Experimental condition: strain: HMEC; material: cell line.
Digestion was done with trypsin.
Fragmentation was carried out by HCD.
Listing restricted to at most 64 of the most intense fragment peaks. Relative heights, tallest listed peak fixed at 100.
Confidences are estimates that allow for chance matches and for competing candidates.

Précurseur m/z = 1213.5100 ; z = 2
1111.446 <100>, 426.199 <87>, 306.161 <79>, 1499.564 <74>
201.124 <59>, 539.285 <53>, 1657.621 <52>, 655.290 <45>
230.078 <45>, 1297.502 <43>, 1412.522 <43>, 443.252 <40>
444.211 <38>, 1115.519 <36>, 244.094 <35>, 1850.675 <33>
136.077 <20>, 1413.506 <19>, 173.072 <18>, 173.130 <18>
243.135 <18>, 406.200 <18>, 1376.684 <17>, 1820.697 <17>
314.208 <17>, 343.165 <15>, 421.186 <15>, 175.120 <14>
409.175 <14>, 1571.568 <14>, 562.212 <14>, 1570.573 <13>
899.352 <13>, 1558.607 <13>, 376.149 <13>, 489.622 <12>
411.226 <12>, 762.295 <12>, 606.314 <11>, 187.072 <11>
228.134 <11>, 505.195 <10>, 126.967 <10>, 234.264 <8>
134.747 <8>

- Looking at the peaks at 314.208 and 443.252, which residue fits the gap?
  The residue matching the gap of 129.044 is glutamate (E), residue mass 129.043.

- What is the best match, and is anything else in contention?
  TVIEYYSASN(deam)GEPDEDAYDMR 99%

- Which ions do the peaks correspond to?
  y9 at 1111.446 | y2 at 306.161 | y13 at 1499.564 | b2 at 201.124 | y15 at 1657.621 | y5 at 655.290 | y11 at 1297.502 | y12 at 1412.522 | b4 at 443.252 | immonium Y at 136.077 | a2 at 173.130 | int(IE) at 243.135 | int(IEY) at 406.200 | y16 at 1820.697 | b3 at 314.208 | y3 at 421.186 | y1 at 175.120 | int(YSAS) at 409.175 | y7 at 899.352 | b5 at 606.314 | int(GE) at 187.072

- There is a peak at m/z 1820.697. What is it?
  Assignment for m/z 1820.697: y16, i.e. the last 16 residues (YSASNGEPDEDAYDMR), charge 1+.